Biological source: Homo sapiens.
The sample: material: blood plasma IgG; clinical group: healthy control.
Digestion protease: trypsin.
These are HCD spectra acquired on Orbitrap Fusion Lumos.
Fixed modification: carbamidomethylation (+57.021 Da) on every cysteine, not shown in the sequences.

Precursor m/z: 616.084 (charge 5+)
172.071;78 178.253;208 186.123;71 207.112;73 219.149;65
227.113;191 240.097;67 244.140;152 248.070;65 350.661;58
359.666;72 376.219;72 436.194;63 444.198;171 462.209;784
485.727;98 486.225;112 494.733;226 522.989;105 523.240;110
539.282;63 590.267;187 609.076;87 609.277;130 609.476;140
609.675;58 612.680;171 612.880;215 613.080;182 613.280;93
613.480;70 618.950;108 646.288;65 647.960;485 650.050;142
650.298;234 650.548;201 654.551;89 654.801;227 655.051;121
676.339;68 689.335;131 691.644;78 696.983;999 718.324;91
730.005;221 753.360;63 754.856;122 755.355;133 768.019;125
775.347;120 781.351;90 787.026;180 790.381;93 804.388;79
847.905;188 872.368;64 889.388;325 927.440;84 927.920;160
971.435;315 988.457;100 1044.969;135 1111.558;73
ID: SRW[+31.9898]QQGNVFSCSVMHEALHNHYTQK (90%)
PTMs: dioxidation on W3 | Theoretical neutral mass: 3075.3828 Da | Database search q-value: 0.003
Matched peaks:
172.071;78 [int. GN] 178.253;208 [none] 186.123;71 [none] 207.112;73 [none] 219.149;65 [none]
227.113;191 [b(2)-NH3] 240.097;67 [none] 244.140;152 [b(2)] 248.070;65 [int. SC] 350.661;58 [b(5)-H2O++]
359.666;72 [b(5)++] 376.219;72 [y(3)] 436.194;63 [b(7)-H2O++] 444.198;171 [b(3)-H2O] 462.209;784 [b(3)]
485.727;98 [b(8)-H2O++] 486.225;112 [b(8)-H2O++ M+1] 494.733;226 [b(8)++] 522.989;105 [none] 523.240;110 [none]
539.282;63 [y(4)] 590.267;187 [b(4)] 609.076;87 [none] 609.277;130 [none] 609.476;140 [none]
609.675;58 [none] 612.680;171 [precursor-NH3^5] 612.880;215 [precursor-NH3^5 M+1] 613.080;182 [precursor-NH3^5 M+2] 613.280;93 [precursor-NH3^5 M+3]
613.480;70 [none] 618.950;108 [y(15)+++] 646.288;65 [none] 647.960;485 [y(16)+++] 650.050;142 [none]
650.298;234 [none] 650.548;201 [none] 654.551;89 [none] 654.801;227 [none] 655.051;121 [none]
676.339;68 [y(5)] 689.335;131 [y(11)++] 691.644;78 [none] 696.983;999 [y(17)+++] 718.324;91 [b(5)]
730.005;221 [y(18)+++] 753.360;63 [none] 754.856;122 [y(12)++] 755.355;133 [y(12)++ M+1] 768.019;125 [y(19)+++]
775.347;120 [b(6)] 781.351;90 [none] 787.026;180 [y(20)+++] 790.381;93 [y(6)] 804.388;79 [y(13)++]
847.905;188 [y(14)++] 872.368;64 [b(7)-NH3] 889.388;325 [b(7)] 927.440;84 [y(7)] 927.920;160 [y(15)++]
971.435;315 [y(16)++] 988.457;100 [b(8)] 1044.969;135 [y(17)++] 1111.558;73 [y(9)]